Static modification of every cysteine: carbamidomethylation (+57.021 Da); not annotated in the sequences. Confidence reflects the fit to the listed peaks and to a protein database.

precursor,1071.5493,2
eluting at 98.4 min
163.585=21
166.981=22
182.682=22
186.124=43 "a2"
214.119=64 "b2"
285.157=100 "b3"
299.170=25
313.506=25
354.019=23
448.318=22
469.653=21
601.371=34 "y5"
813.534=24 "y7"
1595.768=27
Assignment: NVAVYAESATYCLVK(ac)NAVK
Estimated confidence: 0.55
Precursor neutral mass: 2141.084 Da

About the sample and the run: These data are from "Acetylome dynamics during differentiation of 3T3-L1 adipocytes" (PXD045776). Source organism: Mus musculus. The sample: strain: 3T3-L1; material: differentiating adipocyte cells; extract: acetyl-lysine peptide immunoaffinity enrichment. Cleavage enzyme: trypsin. Acquisition instrument: Q Exactive HF.